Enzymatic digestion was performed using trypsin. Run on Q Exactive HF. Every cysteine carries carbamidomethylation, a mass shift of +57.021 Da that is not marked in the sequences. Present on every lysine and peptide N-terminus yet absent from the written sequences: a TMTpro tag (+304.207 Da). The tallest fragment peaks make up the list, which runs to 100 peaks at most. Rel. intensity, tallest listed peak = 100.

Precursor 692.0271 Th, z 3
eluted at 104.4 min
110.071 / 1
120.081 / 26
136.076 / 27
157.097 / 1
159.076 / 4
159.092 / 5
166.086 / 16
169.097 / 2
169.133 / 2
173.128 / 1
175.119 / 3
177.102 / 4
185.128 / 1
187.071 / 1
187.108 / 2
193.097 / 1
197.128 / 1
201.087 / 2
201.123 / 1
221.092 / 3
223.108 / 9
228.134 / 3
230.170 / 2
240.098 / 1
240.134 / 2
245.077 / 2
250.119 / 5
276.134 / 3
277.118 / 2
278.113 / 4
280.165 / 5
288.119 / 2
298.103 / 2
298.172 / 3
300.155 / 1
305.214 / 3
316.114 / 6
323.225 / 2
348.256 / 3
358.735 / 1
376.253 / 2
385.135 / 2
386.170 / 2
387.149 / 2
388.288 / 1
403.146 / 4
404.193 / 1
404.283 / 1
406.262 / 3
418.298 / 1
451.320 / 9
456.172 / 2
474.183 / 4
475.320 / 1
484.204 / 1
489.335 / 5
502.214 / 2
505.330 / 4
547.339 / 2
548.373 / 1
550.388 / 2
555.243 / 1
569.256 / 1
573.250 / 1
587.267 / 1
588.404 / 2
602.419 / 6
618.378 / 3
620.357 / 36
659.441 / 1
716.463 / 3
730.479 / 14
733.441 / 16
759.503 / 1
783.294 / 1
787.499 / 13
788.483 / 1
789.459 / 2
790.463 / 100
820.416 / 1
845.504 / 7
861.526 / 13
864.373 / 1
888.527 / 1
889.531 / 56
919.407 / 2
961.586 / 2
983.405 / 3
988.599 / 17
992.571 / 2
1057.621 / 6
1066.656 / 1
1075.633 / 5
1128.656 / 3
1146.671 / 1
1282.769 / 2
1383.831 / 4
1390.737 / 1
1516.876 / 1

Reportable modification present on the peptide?
Modifications to report: none.

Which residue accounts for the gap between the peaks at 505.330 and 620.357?
They sit 115.027 apart, and that matches aspartate (D) (residue mass 115.027).

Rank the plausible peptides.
{"TVDIGVVSAEDALNYGF": "very high"}

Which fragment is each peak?
120.081,imm. F
136.076,imm. Y
157.097,int GV
159.076,int SA
166.086,y1
169.097,int VS-H2O
185.128,int AL
187.071,int DA
187.108,int VS
193.097,int YG-CO
201.087,int AE
221.092,int YG
223.108,y2
228.134,int LN
245.077,int ED
250.119,int NY-CO
278.113,int NY
288.119,int SAE
298.103,int AED-H2O
300.155,int DAL
305.214,whole tag
316.114,int AED
386.170,y3
387.149,int AEDA
403.146,int SAED
406.262,b1
505.330,b2
620.357,b3
733.441,b4
790.463,b5
889.531,b6
988.599,b7
1057.621,b8-H2O
1075.633,b8
1128.656,b9-H2O
1146.671,b9
1390.737,b11

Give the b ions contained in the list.
b1, b2, b3, b4, b5, b6, b7, b8, b9 and b11.